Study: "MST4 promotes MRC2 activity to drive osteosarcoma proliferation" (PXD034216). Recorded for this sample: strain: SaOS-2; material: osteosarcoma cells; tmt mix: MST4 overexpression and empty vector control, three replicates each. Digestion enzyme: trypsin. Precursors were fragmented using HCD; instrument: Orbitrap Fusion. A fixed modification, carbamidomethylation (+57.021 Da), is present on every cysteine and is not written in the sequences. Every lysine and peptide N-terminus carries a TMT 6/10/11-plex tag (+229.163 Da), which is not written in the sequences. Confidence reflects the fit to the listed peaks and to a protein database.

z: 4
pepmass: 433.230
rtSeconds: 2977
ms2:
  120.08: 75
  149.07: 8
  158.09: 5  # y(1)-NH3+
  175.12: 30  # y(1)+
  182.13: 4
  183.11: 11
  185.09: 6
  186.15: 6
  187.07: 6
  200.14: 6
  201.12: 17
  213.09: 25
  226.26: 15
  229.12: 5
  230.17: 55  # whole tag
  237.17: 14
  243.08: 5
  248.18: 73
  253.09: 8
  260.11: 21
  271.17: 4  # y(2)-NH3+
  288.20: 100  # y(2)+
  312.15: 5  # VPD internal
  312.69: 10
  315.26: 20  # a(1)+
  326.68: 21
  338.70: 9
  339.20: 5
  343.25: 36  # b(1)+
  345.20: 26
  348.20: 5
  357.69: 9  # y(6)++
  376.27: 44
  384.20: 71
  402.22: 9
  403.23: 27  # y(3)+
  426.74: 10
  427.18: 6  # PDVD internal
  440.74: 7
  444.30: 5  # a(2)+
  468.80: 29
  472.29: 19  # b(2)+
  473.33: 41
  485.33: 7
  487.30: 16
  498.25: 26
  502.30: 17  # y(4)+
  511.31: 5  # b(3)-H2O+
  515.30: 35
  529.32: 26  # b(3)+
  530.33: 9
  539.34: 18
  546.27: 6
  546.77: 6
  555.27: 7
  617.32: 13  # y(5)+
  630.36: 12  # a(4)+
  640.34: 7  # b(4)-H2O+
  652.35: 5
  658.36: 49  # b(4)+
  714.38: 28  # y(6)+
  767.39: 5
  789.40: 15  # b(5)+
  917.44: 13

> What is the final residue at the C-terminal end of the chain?
It is arginine (R).

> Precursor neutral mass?
M = (m/z − 1.00728) × 4 = 1728.891 Da.

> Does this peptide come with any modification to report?
The answer is no.

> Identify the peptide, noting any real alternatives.
IEGEMQVPDVDIR (firm)

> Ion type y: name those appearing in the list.
y1, y2, y3, y4, y5 and y6.

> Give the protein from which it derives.
Neuroblast differentiation-associated protein AHNAK (AHNAK, Q09666), residues 1092 to 1104.